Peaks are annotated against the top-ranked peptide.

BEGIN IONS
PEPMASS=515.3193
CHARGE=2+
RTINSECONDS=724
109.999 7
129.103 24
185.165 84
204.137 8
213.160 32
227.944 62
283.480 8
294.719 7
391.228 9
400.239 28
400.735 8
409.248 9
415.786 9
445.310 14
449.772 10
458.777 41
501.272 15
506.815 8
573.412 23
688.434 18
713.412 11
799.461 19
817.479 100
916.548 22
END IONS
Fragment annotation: 129.103 = y1-H2O; 185.165 = a2; 204.137 = y2; 213.160 = b2; 400.239 = y7-H2O++; 400.735 = y7-NH3++; 409.248 = y7++; 445.310 = y4; 449.772 = y8-H2O++; 458.777 = y8++; 506.815 = parent-NH3++; 573.412 = y5; 688.434 = y6; 713.412 = b6; 799.461 = y7-H2O; 817.479 = y7; 916.548 = y8
Rank 1: LVEDKKLGK
Chance of being right: 0.99
Modifications: none
Theoretical neutral mass: 1028.6230 Da
Explained intensity: 80%
Bond coverage: 7 of 8
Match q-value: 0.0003
Measured neutral mass: 1028.624 Da
Order not shown by the fragments: G8-K9

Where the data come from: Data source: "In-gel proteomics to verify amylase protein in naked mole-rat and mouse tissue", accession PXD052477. Organisms in this study: Mus musculus and Heterocephalus glaber. The study asks how naked mole-rat hearts handle glycogen under anoxia and whether amylase protein is present in naked mole-rat and mouse organs. Heart, liver and brain homogenates from both species were separated by SDS-PAGE, and bands in the expected amylase size ranges were excised and analysed by proteomics to verify amylase. Sample conditions: extract: in-gel tryptic digest. The sample was digested using trypsin. Spectra from Orbitrap Exploris 480, fragmentation method HCD.